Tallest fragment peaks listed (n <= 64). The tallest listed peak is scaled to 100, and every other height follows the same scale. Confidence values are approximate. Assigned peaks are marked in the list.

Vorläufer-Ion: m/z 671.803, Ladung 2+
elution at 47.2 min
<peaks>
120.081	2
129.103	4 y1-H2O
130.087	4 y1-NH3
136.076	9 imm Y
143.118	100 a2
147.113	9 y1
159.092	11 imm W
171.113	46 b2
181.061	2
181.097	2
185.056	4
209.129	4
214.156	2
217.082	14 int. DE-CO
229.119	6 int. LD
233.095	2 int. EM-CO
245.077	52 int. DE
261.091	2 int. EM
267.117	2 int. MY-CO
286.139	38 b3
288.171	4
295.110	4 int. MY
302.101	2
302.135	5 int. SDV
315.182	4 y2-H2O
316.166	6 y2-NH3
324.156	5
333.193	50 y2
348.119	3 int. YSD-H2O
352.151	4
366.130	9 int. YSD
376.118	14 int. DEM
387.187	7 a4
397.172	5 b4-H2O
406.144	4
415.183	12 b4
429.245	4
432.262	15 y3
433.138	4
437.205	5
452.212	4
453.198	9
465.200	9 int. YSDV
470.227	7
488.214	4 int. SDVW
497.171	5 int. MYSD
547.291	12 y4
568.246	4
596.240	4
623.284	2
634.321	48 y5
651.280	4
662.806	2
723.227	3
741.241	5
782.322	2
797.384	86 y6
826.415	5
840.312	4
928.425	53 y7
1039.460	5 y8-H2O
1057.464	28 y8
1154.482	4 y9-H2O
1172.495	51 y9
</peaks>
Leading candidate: GLDEMYSDVWK
Confidence: 0.99
Could also be: -
Modifications: none
Theoretical neutral mass: 1341.5911 Da
Bonds covered: 9 of 10
Species: Homo sapiens
Residues the ladder does not order: G1-L2

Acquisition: The sample was obtained from Homo sapiens. The spectra were recorded with HCD fragmentation.